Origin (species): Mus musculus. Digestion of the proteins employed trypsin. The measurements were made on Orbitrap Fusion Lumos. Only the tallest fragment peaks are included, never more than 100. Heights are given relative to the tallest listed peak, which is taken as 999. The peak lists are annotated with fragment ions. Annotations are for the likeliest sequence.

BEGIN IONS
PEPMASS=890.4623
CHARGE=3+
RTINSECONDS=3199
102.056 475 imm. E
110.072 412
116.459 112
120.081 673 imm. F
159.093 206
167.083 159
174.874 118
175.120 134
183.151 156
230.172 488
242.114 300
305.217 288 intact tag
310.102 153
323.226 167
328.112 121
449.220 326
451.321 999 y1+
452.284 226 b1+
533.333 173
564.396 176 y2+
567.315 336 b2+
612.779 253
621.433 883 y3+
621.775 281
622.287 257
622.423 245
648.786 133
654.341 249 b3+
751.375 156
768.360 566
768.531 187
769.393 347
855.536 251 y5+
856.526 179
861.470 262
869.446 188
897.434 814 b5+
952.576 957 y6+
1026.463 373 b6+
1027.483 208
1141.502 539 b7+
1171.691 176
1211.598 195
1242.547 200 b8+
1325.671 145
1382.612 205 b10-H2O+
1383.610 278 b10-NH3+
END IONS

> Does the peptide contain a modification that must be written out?
Yes (a TMTpro tag on the N-terminus and a TMTpro tag on K19).

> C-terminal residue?
Lysine, written K.

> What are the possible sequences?
[+304.2071]-FDSNEEDTASVFAPSFGLK[+304.2071] (prob. 0.99)

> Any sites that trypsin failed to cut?
Missed sites: 0.